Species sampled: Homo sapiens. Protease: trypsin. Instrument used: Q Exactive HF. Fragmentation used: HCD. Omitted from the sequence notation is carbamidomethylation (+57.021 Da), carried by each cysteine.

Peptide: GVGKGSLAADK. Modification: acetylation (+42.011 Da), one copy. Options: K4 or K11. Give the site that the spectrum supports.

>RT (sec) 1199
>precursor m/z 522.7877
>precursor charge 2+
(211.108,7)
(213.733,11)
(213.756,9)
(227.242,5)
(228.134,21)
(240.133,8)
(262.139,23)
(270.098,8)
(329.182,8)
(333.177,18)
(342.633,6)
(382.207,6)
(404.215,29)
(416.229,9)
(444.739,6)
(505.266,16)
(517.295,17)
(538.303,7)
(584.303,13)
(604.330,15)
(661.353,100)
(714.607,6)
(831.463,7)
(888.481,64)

On the basis of y2 at 262.139, y4 at 404.215 and y7 at 661.353, the site that fits is K4, not K11. The peptide is GVGK(+42.01)GSLAADK; the site is K4.

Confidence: secure
Fragment ions:
* 228.134 = internal GK(+42.01)
* 262.139 = y2
* 329.182 = internal GSLA
* 333.177 = y3
* 404.215 = y4
* 416.229 = y8^2+
* 444.739 = y9^2+
* 517.295 = y5
* 604.330 = y6
* 661.353 = y7
* 831.463 = y8
* 888.481 = y9